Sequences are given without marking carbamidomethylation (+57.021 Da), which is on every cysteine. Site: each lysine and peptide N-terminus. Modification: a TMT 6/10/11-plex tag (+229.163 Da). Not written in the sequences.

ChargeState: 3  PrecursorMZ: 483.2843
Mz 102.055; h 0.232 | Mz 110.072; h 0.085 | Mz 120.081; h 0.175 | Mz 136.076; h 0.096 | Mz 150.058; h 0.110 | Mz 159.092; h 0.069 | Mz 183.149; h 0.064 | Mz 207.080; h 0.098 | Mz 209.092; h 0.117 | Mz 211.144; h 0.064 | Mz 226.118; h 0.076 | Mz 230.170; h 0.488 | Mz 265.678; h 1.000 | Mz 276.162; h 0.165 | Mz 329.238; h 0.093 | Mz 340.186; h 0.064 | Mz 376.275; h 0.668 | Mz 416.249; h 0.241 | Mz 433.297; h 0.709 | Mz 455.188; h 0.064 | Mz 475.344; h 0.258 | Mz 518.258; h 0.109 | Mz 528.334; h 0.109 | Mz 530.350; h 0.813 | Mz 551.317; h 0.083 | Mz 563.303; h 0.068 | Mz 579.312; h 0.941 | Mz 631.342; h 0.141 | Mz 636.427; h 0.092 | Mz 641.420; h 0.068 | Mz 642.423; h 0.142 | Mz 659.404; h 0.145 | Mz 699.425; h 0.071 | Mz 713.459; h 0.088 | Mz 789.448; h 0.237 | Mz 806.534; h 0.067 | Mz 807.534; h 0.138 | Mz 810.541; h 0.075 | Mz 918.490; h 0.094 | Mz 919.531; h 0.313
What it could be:
1. WYPLEPGK (almost certain)
Monoisotopic mass: 1446.8277 Da
Precursor mass error: +2.3 ppm
Cleavages seen: 6 of 7
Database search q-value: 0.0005
Measured neutral mass: 1446.831 Da
Fragment ions: immonium E = 102.055; immonium Y = 136.076; immonium W = 159.092; int(PL-CO) = 183.149; int(PL) = 211.144; intact tag = 230.170; y3++ = 265.678; int(PLE) = 340.186; y1+ = 376.275; b1+ = 416.249; y2+ = 433.297; y3+ = 530.350; a2+ = 551.317; b2+ = 579.312; b4+ = 789.448; b5+ = 918.490

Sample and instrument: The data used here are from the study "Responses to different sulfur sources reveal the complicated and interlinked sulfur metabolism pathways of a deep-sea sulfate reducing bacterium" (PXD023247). The sample was prepared from Oceanidesulfovibrio marinus. Conditions of this sample: run type: fraction series; strain: CS1; material: cells. Proteolysis was carried out with trypsin. Which instrument and fragmentation? Q Exactive Plus and HCD.